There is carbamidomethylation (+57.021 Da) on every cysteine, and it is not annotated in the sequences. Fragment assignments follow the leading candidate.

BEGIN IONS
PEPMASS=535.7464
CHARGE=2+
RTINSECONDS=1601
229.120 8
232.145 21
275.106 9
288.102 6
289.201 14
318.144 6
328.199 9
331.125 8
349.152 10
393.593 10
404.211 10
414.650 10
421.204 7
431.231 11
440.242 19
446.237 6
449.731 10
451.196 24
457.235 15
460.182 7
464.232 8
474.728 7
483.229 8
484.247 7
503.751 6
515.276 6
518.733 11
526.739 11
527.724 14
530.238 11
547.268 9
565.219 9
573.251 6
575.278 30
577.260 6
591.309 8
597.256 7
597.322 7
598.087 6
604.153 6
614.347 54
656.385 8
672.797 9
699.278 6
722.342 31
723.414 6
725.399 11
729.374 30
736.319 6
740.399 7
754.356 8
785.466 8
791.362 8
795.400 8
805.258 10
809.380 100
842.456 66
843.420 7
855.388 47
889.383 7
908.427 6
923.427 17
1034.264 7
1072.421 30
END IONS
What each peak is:
232.145	y2 +GR
446.237	y4 +VN[Deamidated]
575.278	y5 +E
722.342	y6 +F
809.380	y7 +S
923.427	y8 +N
349.152	b3 +FNS
791.362	y7-18
526.739	p-18^2
Potential peptides:
1. FNSFEVN[Deamidated]GR (almost certain, 98%)
Molecular formula: C47H67N13O16
Precursor error: -4.3 ppm
Bonds covered: 6 of 8
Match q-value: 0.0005
Observed mass: 1069.478 Da

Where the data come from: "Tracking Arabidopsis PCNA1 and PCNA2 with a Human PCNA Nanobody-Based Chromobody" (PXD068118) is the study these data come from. Biological source: Arabidopsis thaliana. The sample: material: flower buds; treatment: pull-down with RFP-Trap; extract: formaldehyde cross-linked RFP-Trap immunoprecipitate. Digestion protease: trypsin. Instrument used: timsTOF Pro 2.